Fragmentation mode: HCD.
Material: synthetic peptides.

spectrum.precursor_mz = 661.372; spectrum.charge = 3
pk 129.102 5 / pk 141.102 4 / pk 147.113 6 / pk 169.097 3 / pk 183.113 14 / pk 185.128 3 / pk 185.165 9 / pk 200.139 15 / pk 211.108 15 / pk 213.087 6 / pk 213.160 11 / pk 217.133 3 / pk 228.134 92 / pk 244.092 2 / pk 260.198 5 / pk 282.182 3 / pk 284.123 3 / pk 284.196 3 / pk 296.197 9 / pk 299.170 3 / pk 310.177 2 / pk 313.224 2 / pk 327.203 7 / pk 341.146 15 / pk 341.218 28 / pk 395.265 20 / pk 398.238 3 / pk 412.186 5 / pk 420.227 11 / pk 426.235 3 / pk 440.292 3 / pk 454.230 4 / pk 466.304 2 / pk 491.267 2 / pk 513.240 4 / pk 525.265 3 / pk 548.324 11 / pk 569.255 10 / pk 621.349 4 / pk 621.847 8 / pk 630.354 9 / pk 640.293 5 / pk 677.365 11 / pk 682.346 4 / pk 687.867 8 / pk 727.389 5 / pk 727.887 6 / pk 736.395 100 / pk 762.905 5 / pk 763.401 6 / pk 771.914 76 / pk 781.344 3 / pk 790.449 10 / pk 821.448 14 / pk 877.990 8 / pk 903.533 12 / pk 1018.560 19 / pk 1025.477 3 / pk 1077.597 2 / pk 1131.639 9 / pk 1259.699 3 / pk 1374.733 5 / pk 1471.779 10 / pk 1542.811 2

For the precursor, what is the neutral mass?
1981.094 Da, where the mass equals 3 times (m/z − 1.00728).

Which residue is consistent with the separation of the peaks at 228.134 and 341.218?
Taking the difference yields 113.084, in agreement with leucine or isoleucine (L/I), residue mass 113.084.

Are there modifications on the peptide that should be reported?
Yes. Mods: carbamidomethylation on C15.

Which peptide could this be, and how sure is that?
{"LNLVAPDQLDLLEKC(cam)LK": "secure, 99%"}

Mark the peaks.
ion	m/z
y(1)-H2O+	129.102
int. AP-CO	141.102
y(1)+	147.113
int. AP	169.097
int. LV-CO	185.165
a(2)+	200.139
b(2)-NH3+	211.108
int. PD	213.087
int. LV	213.160
b(2)+	228.134
int. DQ	244.092
y(2)+	260.198
int. APD	284.123
int. LVA	284.196
a(3)+	313.224
int. NLV	327.203
int. PDQ	341.146
b(3)+	341.218
int. NLVA	398.238
int. APDQ	412.186
y(3)+	420.227
int. PDQL	454.230
y(4)+	548.324
int. PDQLD	569.255
y(10)-H2O++	621.349
y(10)-NH3++	621.847
y(10)++	630.354
y(5)+	677.365
y(11)++	687.867
y(12)-H2O++	727.389
y(12)-NH3++	727.887
y(12)++	736.395
y(13)-H2O++	762.905
y(13)-NH3++	763.401
y(13)++	771.914
y(6)+	790.449
y(14)++	821.448
y(15)++	877.990
y(7)+	903.533
y(8)+	1018.560
y(9)+	1131.639
y(10)+	1259.699
y(11)+	1374.733
y(12)+	1471.779
y(13)+	1542.811

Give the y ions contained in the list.
y1, y2, y3, y4, y5, y6, y7, y8, y9, y10, y11, y12, y13, y14 and y15.

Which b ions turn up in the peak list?
b2 and b3.